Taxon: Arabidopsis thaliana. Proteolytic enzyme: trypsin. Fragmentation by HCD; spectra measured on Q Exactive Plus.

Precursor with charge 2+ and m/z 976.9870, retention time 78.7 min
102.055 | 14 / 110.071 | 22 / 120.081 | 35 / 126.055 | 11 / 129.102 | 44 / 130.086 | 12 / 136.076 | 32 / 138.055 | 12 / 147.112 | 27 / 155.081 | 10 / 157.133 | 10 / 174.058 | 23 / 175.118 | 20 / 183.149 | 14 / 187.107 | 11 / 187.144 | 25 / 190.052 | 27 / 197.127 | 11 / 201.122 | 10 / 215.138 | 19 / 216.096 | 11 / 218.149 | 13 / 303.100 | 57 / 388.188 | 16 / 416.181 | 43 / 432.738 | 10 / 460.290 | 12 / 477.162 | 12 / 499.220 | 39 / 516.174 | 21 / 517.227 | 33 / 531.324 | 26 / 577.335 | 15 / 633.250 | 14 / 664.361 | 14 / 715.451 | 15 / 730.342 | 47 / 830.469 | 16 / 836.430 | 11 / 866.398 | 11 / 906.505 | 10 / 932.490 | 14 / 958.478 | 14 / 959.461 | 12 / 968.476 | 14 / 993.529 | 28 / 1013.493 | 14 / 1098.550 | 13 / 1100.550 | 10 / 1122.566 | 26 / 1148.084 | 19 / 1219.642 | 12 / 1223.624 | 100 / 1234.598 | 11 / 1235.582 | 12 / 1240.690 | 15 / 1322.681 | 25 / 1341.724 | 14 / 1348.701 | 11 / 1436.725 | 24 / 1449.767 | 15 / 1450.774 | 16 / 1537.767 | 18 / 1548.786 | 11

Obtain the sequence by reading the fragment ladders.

Given a precursor m/z of 976.9870 and a charge of 2+, the neutral mass equals 1951.959 Da.

y-ion series, C-terminus onward, starting at 19.018 (water plus a proton):
y1 147.112: +128.094 = K
y2 218.149: +71.037 = A
y 460.290: +242.141 = perhaps E + L/I, or K + N (order unknown)
y 531.324: +71.034 = A
y 715.451: +184.127 = perhaps A + L/I (order unknown)
y 830.469: +115.018 = D
y 993.529: +163.060 = Y
y 1122.566: +129.037 = E
y 1223.624: +101.058 = T
y 1322.681: +99.057 = V
y 1436.725: +114.044 = N
y 1537.767: +101.042 = T
From the end of the y ladder to the whole peptide (MH+): 415.20 = a gap, not read here

b fragments, read from the N-terminus, starting with one proton (1.007):
b1 174.058: +173.051 = M with the terminal +42.01
b2 303.100: +129.042 = E
b3 416.181: +113.081 = L/I
b4 517.227: +101.046 = T
b6 730.342: +213.115 = perhaps G + R, or N + V (order unknown)

That gives [Acetyl]-MELTNVTEYD(184.127 Da)A(242.141 Da)AK; these steps do not settle the rest. Any L could be I.

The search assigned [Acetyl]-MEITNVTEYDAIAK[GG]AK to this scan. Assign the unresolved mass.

- AI: calculated 184.121, observed 184.127
- K[GG]: calculated 242.138, observed 242.141
The peptide's calculated mass is 1951.956 Da.

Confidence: confident, 99%
Annotation: 147.112: y1, 218.149: y2, 460.290: y3, 531.324: y4, 715.451: y6, 830.469: y7, 993.529: y8, 1122.566: y9, 1223.624: y10, 1322.681: y11, 1436.725: y12, 1537.767: y13, 174.058: b1, 303.100: b2, 416.181: b3, 517.227: b4, 730.342: b6, 129.102: y1-H2O, 130.086: y1-NH3, 201.122: y2-NH3, 499.220: b4-H2O, 388.188: a3, 968.476: parent-NH3(2+), 187.144: internal IT-CO, 197.127: internal IT-H2O, 215.138: internal IT, 216.096: internal TN, 102.055: Imm-E, 136.076: Imm-Y